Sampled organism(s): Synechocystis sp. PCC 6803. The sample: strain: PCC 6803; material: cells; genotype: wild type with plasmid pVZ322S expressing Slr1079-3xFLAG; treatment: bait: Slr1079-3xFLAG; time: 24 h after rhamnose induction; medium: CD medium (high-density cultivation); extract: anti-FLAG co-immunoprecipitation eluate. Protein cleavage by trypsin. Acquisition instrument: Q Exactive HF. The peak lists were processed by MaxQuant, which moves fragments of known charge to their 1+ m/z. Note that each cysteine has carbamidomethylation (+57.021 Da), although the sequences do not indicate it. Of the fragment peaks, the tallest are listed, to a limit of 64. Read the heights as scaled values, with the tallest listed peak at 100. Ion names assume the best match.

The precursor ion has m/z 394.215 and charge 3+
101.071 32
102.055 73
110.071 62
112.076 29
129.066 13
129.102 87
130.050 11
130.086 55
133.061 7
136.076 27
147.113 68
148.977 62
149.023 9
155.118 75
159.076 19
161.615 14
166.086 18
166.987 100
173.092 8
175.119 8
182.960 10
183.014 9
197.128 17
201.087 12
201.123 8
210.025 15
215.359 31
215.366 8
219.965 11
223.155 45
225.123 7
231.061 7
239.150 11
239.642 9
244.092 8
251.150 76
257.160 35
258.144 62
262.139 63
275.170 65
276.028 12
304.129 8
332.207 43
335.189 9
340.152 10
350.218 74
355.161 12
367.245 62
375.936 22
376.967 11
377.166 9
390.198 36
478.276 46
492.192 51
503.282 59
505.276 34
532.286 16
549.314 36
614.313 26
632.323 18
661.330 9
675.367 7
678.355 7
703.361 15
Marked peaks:
mz,ion
101.071,Imm-Q
102.055,Imm-E
110.071,Imm-H
129.102,y1-H2O
130.086,y1-NH3
147.113,y1
173.092,internal-AE-CO
201.087,internal-AE
223.155,a2
239.642,b4^2
244.092,internal-DQ
251.150,b2
257.160,y2-H2O
258.144,y2-NH3
275.170,y2
332.207,b3-H2O
350.218,b3
390.198,y3
478.276,b4
503.282,y4
532.286,b5-NH3
549.314,b5
614.313,y5-H2O
632.323,y5
661.330,b6-NH3
678.355,b6
703.361,y6
Putative IDs:
1) HIVQAELDQK [firm]
PTMs: none
Monoisotopic mass: 1179.6248 Da
Bond coverage: 8 of 9
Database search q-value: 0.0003
Protein: Ssr1528 protein (ssr1528, P74769)
Protein's organism: Synechocystis sp.
Residues whose order the peaks leave open: H1-I2